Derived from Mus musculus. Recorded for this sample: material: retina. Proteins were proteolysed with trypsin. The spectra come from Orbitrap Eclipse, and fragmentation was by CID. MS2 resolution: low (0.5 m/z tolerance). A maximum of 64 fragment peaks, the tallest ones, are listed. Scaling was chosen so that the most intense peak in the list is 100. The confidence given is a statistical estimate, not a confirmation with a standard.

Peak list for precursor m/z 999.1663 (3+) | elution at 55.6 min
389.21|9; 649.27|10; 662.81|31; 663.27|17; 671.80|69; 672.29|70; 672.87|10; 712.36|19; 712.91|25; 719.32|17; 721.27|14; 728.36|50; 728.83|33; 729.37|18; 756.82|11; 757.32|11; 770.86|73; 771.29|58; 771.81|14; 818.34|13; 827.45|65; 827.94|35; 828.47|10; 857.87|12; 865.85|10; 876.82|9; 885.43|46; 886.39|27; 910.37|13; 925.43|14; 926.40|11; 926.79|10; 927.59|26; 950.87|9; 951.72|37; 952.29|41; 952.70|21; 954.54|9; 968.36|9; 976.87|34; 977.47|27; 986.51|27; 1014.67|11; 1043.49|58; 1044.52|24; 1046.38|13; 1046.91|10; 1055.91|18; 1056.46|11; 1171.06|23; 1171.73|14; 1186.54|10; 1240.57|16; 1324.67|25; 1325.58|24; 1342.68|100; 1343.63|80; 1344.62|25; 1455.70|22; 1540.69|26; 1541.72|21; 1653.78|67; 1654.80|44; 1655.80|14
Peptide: SLGPLGGGGQTWEGSGVLPCVGTPAEQALEK
Certainty: very likely, 90%
Other candidates: none
Mods: none
Error: +0.5 ppm
Bonds covered: 11 of 30
Precursor neutral mass: 2994.477 Da
Residues the ladder does not order: S1-T11, W12-E13, S15-G16, P19-C20, P24-A28, L29-K31
What each peak is: 1342.68 -> y13, 1343.63 -> y13 isotope, 770.86 -> b17 2+, 672.29 -> y13 2+, 1653.78 -> b18, 827.45 -> b18 2+, 1043.49 -> y10, 728.36 -> y14 2+, 885.43 -> y8, 1654.80 -> b18 isotope, 976.87 -> b21 2+, 886.39 -> y8 isotope, 986.51 -> y9, 1540.69 -> b17, 927.59 -> b20 2+, 1324.67 -> y13-H2O, 1044.52 -> y10 isotope, 1455.70 -> y14, 1541.72 -> b17 isotope, 712.36 -> b16-H2O 2+, 1055.91 -> b23 2+, 1240.57 -> b13, 721.27 -> b16 2+, 925.43 -> b11, 818.34 -> b18-H2O 2+, 649.27 -> b14 2+, 389.21 -> y3